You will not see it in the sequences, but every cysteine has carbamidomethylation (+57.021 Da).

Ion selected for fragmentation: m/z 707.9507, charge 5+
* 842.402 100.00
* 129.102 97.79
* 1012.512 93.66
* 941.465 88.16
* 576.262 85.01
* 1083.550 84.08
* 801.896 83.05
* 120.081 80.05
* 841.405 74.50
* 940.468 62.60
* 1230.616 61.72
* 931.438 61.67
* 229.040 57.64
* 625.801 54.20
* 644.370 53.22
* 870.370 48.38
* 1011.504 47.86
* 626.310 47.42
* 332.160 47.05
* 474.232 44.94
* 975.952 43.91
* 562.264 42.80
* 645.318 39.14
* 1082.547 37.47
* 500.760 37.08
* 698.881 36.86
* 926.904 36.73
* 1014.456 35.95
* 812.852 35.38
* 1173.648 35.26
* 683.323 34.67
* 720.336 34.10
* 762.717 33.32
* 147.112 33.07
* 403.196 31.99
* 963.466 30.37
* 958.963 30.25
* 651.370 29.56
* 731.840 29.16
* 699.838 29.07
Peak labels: [(120.081, "immonium F"), (129.102, "y1-H2O"), (147.112, "y1"), (403.196, "y3-NH3"), (500.760, "y9²⁺"), (576.262, "b9²⁺"), (625.801, "b10²⁺"), (645.318, "b16³⁺"), (731.840, "b12²⁺"), (762.717, "y20³⁺"), (801.896, "y14²⁺"), (958.963, "b16-NH3²⁺"), (1014.456, "b8")]
Top hit: LRHEFDSEHVPDLTKEPYVQDIHSVGSLCK
Probability: 60%
Alternatives: something else, probability 40%
Precursor neutral mass: 3534.717 Da
Likely also present: SPFAAVTDYSVTR (2+), giving b3 332.160, b5 474.232, y7 841.405, y8 940.468, y9 1011.504, y10 1082.547

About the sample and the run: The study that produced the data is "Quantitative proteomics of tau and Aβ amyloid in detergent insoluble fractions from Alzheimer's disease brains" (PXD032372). The sample originates from Homo sapiens. The sample: material: frontal cortex; clinical group: Alzheimer's disease. The protease here was trypsin. For these measurements the instrument was Orbitrap Eclipse and fragmentation was done by HCD.